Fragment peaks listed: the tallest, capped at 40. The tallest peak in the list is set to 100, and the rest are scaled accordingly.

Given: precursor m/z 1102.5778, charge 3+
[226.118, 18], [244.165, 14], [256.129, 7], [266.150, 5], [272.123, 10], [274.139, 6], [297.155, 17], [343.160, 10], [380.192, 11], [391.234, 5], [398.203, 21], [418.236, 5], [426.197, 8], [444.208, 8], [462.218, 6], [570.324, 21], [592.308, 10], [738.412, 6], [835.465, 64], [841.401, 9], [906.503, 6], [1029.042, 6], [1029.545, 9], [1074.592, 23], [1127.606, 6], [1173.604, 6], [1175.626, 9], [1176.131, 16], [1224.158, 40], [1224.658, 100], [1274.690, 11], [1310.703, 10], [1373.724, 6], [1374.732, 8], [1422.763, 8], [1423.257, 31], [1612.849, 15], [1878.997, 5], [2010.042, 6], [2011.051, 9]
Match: STTATPQATPPPVPSRPMVDSLPAAPPAPASAPK
Confidence: probable
Runners-up: -
Theoretical neutral mass: 3304.7126 Da | Matched intensity: 77% | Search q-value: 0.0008 | From protein: Lipoyl-binding domain-containing protein (AXG93_1335s1120, A0A176W7L6) | Residues: 149-182
Peaks accounted for: 244.165 (y2), 570.324 (y6), 738.412 (y8), 835.465 (y9), 418.236 (y9^2), 906.503 (y10), 1074.592 (y12), 1029.042 (y21^2), 1175.626 (y24^2), 1224.158 (y25^2), 1422.763 (y29^2), 462.218 (b5), 272.123 (b3-H2O), 343.160 (b4-H2O), 444.208 (b5-H2O), 841.401 (b9-H2O), 226.118 (int PQ), 256.129 (int PAS), 266.150 (int APP), 274.139 (int TTA), 297.155 (int PQA), 391.234 (int PPPV), 398.203 (int ATPQ), 592.308 (int PQATPP), 1029.545 (y21^2 13C), 1176.131 (y24^2 13C), 1224.658 (y25^2 13C)

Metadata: Species: Marchantia polymorpha. Peptides were produced with trypsin as the protease. These are HCD spectra acquired on Orbitrap Exploris 480.